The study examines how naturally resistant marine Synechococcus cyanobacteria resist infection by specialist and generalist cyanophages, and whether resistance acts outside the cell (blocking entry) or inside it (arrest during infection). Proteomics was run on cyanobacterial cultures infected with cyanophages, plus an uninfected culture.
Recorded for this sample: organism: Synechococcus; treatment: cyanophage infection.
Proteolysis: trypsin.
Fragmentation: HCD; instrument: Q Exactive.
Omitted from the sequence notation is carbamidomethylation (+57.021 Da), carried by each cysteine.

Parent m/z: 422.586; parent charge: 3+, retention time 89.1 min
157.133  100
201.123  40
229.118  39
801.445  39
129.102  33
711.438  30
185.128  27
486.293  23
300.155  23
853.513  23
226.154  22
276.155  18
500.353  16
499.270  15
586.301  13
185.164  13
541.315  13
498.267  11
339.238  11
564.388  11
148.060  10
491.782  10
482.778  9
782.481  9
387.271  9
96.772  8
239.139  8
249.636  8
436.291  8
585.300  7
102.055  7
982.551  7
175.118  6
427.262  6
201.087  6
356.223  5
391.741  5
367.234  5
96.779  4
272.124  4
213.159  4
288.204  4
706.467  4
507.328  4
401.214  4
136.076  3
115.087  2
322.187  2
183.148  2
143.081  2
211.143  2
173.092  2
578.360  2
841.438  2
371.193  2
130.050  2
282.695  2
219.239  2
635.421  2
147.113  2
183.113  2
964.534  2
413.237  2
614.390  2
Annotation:
102.055	E immonium
115.087	AA-CO internal
130.050	y1-H2O
143.081	AA internal
148.060	y1
157.133	a2
173.092	EA-CO internal
183.148	PI-CO internal
185.128	b2
185.164	LV-CO internal
201.087	EA internal
201.123	VE-CO internal
211.143	PI internal
213.159	LV internal
226.154	PK internal
229.118	VE internal
272.124	EAA internal
276.155	y2
300.155	VEA internal
339.238	KPI internal
356.223	y6++
371.193	VEAA internal
391.741	y7++
413.237	b4
427.262	y8++
436.291	PKPI internal
482.778	y9-H2O++
486.293	y4
491.782	y9++
541.315	y10++
564.388	PKPIK internal
614.390	y5
711.438	y6
782.481	y7
853.513	y8
964.534	y9-H2O
982.551	y9
Suggested sequence: ALVEAAPKPIKE
Probability correct: 99%
Could also be: none
Molecular formula: C58H100N14O17
Calculated monoisotopic mass: 1264.7391 Da
Backbone bonds with an ion: 9 of 11
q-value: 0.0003
Peptide ends: one end was not made by the enzyme
Order not fixed by the main ion series: A1-L2, P9-I10